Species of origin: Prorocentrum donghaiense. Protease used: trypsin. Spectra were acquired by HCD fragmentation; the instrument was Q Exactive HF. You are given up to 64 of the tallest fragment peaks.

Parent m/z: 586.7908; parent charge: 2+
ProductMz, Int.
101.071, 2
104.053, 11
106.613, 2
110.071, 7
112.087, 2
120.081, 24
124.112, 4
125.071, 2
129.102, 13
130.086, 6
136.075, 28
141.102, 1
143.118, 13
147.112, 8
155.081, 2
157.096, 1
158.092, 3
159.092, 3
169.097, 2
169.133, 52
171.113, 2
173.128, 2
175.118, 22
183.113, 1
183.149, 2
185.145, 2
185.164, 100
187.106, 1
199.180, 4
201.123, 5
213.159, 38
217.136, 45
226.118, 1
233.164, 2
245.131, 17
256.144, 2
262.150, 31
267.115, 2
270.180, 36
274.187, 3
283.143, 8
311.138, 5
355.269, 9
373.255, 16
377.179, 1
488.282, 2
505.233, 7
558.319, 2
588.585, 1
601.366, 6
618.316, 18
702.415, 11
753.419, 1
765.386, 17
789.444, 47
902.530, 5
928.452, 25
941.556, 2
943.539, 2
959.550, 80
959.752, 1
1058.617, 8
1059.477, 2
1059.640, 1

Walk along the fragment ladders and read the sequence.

At charge 2+, a precursor m/z of 586.7908 gives a neutral mass of 1171.567 Da.

y series | from C-terminus | start H2O + H+ (19.018):
y1 175.118: +156.100 = R
y2 262.150: +87.032 = S
y3 377.179: +115.029 = D
y4 505.233: +128.054 = Q
y5 618.316: +113.083 = L/I
y6 765.386: +147.070 = F
y7 928.452: +163.066 = Y
y8 1059.477: +131.025 = M
Spacing between the final y ion and MH+: 113.10 = L/I

The peptide that matches is LMYFLQDSR, with a calculated mass of 1171.570 Da. Caveat: nothing in these steps tells L from I.

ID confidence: 99%
Annotation: [(175.118, "y1"), (262.150, "y2"), (377.179, "y3"), (505.233, "y4"), (618.316, "y5"), (765.386, "y6"), (928.452, "y7"), (1059.477, "y8"), (245.131, "b2"), (158.092, "y1-NH3"), (217.136, "a2"), (101.071, "immonium Q"), (104.053, "immonium M"), (112.087, "immonium R-NH3"), (120.081, "immonium F"), (136.075, "immonium Y")]